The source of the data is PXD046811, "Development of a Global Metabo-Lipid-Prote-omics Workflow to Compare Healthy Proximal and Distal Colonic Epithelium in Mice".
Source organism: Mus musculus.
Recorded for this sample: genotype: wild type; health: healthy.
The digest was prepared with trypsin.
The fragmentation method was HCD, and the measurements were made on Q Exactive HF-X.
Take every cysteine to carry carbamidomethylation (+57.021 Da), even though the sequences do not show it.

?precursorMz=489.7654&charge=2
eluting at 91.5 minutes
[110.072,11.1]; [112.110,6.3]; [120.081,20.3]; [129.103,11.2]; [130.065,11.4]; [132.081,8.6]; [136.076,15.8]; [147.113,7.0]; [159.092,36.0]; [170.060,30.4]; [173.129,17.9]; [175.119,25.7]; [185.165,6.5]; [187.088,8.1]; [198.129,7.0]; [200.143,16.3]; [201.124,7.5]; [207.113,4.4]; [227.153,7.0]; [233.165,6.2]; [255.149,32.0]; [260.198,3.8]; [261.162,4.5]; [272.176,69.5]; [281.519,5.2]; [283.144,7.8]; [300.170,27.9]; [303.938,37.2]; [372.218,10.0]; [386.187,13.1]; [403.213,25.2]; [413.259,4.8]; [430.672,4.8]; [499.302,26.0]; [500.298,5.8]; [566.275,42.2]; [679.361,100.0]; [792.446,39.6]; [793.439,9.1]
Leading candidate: WLLYPMR
Match probability: 0.99
Runners-up: none
Chemical formula: C48H71N11O9S | Monoisotopic mass: 977.5157 Da | Error: +0.6 ppm | Matched intensity: 55% | Backbone bonds with an ion: 5 of 6 | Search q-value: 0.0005 | From protein: Integrin alpha-7 (Itga7, Q61738) | Protein positions: 918-924 | Species: Mus musculus | Observed mass: 977.516 Da | Residues the ladder does not order: P5-M6
Fragment assignments:
* 136.076 = imm. Y
* 159.092 = imm. W
* 175.119 = y1
* 272.176 = a2
* 300.170 = b2
* 386.187 = y3-17
* 403.213 = y3
* 413.259 = b3
* 566.275 = y4
* 679.361 = y5
* 792.446 = y6